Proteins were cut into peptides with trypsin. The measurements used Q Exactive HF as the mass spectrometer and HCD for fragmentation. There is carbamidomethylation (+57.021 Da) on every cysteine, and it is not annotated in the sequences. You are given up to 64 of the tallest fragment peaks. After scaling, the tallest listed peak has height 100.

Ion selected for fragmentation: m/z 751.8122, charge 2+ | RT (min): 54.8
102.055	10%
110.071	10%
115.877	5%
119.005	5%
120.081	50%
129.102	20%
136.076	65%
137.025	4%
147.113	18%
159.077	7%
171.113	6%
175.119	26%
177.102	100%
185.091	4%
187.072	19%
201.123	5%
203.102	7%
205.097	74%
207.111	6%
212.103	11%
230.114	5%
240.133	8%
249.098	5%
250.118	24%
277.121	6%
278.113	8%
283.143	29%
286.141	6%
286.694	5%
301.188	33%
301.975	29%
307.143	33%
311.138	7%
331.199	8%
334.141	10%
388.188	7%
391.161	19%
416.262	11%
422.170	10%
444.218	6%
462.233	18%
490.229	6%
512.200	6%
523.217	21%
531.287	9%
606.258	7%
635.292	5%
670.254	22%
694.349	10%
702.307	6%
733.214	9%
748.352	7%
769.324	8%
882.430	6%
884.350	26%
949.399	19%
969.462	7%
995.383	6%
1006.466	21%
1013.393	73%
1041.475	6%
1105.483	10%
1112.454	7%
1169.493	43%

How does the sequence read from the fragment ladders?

At charge 2+, a precursor m/z of 751.8122 gives a neutral mass of 1501.610 Da.

The y series goes from the C-terminus, and its starting value is water plus a proton (19.018):
y1 147.113: +128.095 = K
y2 307.143: +160.030 = C(+57.02)
y3 422.170: +115.027 = D
y4 523.217: +101.047 = T
y5 670.254: +147.037 = M(+15.99)
y6 769.324: +99.070 = V
y7 884.350: +115.026 = D
y8 1013.393: +129.043 = E
y9 1112.454: +99.061 = V
MH+ minus the last y ion: 390.16 = a stretch that the mass alone does not identify

Series: b; read from: N-terminus; start: a proton (1.007):
b2 205.097: +204.090 = perhaps F + G (order unknown)
b3 334.141: +129.044 = E
b4 391.161: +57.020 = G
b5 490.229: +99.068 = V

Sequence with mass gaps: {204.090}EGVEDVM[+15.9949]TDCK.

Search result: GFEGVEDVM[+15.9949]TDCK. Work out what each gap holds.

GF weighs 204.090, for the gap of 204.090.
The whole peptide comes to 1501.606 Da, against 1501.610 measured.

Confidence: very high, 99%
Peak labels: 102.055 immonium E | 120.081 immonium F | 129.102 y_1-18 | 147.113 y_1 | 159.077 internal EG-28 | 177.102 a_2 | 187.072 internal EG | 205.097 b_2 | 286.141 internal EGV | 307.143 y_2 | 334.141 b_3 | 391.161 b_4 | 422.170 y_3 | 462.233 a_5 | 490.229 b_5 | 523.217 y_4 | 606.258 y_5-64 | 670.254 y_5 | 769.324 y_6 | 884.350 y_7 | 995.383 y_8-18 | 1013.393 y_8 | 1105.483 y_10-64 | 1112.454 y_9